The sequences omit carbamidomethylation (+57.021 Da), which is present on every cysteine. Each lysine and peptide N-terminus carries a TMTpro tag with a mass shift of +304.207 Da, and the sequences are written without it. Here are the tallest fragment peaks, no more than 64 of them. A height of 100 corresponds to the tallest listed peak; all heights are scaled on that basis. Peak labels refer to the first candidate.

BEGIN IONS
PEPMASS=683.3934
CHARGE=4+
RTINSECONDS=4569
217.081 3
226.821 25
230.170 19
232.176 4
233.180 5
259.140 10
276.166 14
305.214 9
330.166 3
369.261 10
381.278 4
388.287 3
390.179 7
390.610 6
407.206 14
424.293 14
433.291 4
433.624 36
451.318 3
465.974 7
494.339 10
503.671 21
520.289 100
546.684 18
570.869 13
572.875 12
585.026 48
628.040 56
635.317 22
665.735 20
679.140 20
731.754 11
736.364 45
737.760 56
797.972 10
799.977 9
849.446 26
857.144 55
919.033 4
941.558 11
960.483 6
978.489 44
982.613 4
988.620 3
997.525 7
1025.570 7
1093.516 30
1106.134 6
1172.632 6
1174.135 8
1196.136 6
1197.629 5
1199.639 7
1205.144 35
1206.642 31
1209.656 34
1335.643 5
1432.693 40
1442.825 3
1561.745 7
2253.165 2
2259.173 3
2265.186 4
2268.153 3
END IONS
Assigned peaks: 520.289 [y4], 628.040 [b8+++], 737.760 [b11+++], 585.026 [b7+++], 736.364 [y6], 978.489 [y8], 1432.693 [y12], 433.624 [b3+++], 1093.516 [y9], 849.446 [y7], 635.317 [y5], 503.671 [b5+++], 665.735 [b9+++], 679.140 [precursor-NH3++++], 546.684 [b6+++], 407.206 [y3], 276.166 [y2], 941.558 [b8++], 259.140 [y2-NH3], 369.261 [b1++], 305.214 [intact tag], 390.179 [y3-NH3], 465.974 [b4+++], 997.525 [y14++], 1561.745 [y13], 390.610 [b2+++], 960.483 [y8-H2O], 1106.134 [b11++], 1335.643 [y11], 217.081 [internal TD], 330.166 [internal LTD]
Potential peptides:
#1 KKEPLEDELTDIMTR - 0.65
#2 KKEPLEDELTDLMTR - 0.35
Precursor neutral mass: 2729.544 Da

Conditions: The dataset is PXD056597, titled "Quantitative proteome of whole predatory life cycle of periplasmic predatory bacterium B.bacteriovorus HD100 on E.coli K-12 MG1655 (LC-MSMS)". Material from Bdellovibrio bacteriovorus HD100 was analysed. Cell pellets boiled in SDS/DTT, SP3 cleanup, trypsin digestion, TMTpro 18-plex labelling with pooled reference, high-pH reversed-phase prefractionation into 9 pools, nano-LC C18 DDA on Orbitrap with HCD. Sample conditions: strain: HD100 and K-12 MG1655; material: cell pellet; genotype: wild type; medium: Ca/HEPES buffer. Cleaved with trypsin. The measurements were made on Orbitrap Fusion Lumos.